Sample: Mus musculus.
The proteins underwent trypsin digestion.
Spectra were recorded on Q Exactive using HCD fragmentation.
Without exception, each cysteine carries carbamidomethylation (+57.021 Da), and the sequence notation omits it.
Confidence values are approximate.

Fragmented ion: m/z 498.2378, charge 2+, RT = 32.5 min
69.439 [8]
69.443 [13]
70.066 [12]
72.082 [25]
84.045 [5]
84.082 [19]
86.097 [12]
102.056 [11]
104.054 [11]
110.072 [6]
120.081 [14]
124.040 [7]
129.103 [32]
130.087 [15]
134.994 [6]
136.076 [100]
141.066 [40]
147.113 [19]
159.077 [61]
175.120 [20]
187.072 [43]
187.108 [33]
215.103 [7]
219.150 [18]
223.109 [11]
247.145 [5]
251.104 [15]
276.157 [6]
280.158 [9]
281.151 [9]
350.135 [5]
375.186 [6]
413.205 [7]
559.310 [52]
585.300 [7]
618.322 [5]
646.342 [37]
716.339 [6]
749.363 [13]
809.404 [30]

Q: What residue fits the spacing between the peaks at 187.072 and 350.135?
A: That is a gap of 163.063, so it matches tyrosine (Y) (residue mass 163.063).

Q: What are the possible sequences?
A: GEYSPSVQ[+0.9840]K
Confidence: confident
Other contenders: -

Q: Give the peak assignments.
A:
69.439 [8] none
69.443 [13] none
70.066 [12] imm P
72.082 [25] imm V
84.045 [5] imm E-H2O
84.082 [19] imm K-NH3
86.097 [12] none
102.056 [11] imm E
104.054 [11] none
110.072 [6] none
120.081 [14] none
124.040 [7] none
129.103 [32] y1-H2O
130.087 [15] y1-NH3
134.994 [6] none
136.076 [100] imm Y
141.066 [40] none
147.113 [19] y1
159.077 [61] a2
175.120 [20] none
187.072 [43] b2
187.108 [33] int(SV)
215.103 [7] none
219.150 [18] none
223.109 [11] int(YS-CO)
247.145 [5] none
251.104 [15] int(YS)
276.157 [6] y2
280.158 [9] y5++
281.151 [9] none
350.135 [5] b3
375.186 [6] none
413.205 [7] int(PSVQ[+0.9840])
559.310 [52] y5
585.300 [7] none
618.322 [5] none
646.342 [37] y6
716.339 [6] none
749.363 [13] none
809.404 [30] y7

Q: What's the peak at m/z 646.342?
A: mz=646.342; ion=y6; description=the last 6 residues (SPSVQK), charge 1+

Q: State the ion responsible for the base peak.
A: m/z: 136.076 | Ion: imm Y | Description: the immonium ion of tyrosine

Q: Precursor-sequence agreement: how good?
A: Error in ppm: +0.3 (calculated m/z 498.2376).